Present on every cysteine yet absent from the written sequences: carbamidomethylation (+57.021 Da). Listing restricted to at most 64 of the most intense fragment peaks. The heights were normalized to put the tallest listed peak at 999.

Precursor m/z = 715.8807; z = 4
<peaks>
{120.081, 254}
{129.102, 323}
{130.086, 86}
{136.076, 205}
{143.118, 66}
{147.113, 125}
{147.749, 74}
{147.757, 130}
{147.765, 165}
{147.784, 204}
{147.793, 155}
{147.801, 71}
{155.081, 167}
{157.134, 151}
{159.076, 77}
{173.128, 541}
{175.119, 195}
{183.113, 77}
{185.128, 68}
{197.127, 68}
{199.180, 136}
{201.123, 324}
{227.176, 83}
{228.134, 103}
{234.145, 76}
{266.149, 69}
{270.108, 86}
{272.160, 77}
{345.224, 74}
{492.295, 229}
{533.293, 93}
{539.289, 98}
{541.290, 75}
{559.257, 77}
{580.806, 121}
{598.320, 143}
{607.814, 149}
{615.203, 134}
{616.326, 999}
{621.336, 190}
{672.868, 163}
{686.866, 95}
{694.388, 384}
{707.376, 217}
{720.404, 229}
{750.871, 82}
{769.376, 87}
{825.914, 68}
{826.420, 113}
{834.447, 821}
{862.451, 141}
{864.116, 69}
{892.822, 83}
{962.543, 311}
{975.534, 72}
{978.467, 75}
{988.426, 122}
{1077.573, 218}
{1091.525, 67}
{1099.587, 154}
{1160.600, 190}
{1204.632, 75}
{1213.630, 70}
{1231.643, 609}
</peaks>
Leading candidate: not identified
Observed mass: 2859.494 Da

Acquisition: Species of origin: Borreliella burgdorferi. Conditions of this sample: run type: fraction series; strain: B31-5A4; extract: total proteome, high pH reversed-phase fractionation; fraction: fraction 12.